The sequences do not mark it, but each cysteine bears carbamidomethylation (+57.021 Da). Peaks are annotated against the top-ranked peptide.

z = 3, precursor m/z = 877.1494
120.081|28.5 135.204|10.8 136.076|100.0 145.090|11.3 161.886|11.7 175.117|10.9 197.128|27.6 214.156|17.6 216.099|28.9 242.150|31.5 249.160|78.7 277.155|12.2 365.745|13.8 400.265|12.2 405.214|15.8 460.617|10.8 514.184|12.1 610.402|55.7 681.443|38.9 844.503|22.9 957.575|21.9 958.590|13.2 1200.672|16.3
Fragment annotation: y3 +RPK (400.27) | y5 +PI (610.40) | y6 +A (681.44) | y7 +Y (844.50) | y8 +L (957.58) | y10 +NE (1200.67) | b2 +YI (277.16) | b3 +Q (405.21) | a2 (249.16) | internal IQ-28 (214.16) | internal NT (216.10) | internal IQ (242.15) | Imm-Y (136.08)
Peptide matches:
  YIQLNTNVLQIENELYAPIRPK | strong, 90%
PTMs: none | Elemental formula: C120H193N31O35 | Monoisotopic mass: 2628.4275 Da | Mass error: -0.4 ppm | Share of listed intensity explained: 75% | Backbone bonds with an ion: 8 of 21 | Species: Proteus mirabilis | Neutral mass: 2628.426 Da

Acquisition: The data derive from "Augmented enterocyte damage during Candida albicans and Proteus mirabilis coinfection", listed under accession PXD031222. The study's record names Candida albicans and Proteus mirabilis HI4320. The sample: strain: HI4320; medium: KBM cell culture medium; treatment: none (unconditioned medium); time: 5 h. Digestion protease: trypsin. These spectra were measured on Q Exactive HF.